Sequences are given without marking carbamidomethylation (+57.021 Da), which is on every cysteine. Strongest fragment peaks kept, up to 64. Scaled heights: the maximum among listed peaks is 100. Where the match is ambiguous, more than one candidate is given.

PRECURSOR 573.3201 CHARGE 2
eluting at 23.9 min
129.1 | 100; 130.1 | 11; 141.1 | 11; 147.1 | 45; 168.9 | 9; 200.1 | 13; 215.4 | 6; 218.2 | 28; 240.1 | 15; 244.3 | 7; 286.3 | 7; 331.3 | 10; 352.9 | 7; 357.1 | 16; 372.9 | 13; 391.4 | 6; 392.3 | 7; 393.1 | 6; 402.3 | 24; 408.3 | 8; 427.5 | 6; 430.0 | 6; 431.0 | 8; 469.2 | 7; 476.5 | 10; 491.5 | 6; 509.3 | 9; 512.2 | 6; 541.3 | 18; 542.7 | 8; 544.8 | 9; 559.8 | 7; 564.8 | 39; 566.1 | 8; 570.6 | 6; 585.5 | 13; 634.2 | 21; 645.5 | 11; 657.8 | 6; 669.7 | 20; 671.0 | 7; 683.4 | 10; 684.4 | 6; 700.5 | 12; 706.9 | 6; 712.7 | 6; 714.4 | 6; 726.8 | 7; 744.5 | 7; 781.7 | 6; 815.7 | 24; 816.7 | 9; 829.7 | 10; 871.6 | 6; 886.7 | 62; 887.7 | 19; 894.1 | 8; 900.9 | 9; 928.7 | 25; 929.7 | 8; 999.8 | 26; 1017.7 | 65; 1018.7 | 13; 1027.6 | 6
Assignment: KMGEQAVALAK, high
Elemental formula: C49H88N14O15S; Monoisotopic mass: 1144.6274 Da; Mass error: -1.6 ppm; Backbone bonds with an ion: 9 of 10; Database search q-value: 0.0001; Neutral mass: 1144.626 Da; Stretches of unproven order: Q5-A6
Fragment annotation: y1 +K = 147.1, y2 +A = 218.2, y3 +L = 331.3, y4 +A = 402.3, y7 +QAV = 700.5, y8 +E = 829.7, y9 +G = 886.7, y10 +M = 1017.7, b6 = 645.5, b7 +V = 744.5, b7++ = 372.9, b8 +A = 815.7, b9 +L = 928.7, b10 +A = 999.8, y1-H2O = 129.1, b8 isotope = 816.7, y9 isotope = 887.7, b9 isotope = 929.7, y10 isotope = 1018.7

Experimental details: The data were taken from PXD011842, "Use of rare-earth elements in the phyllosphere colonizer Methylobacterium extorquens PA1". The biological material was derived from Methylorubrum extorquens PA1. Sample details: strain: PA1; material: bacterial cells. The protein sample was treated with trypsin for digestion. Acquired on Orbitrap Fusion with HCD. MS2 resolution: low (0.5 m/z tolerance).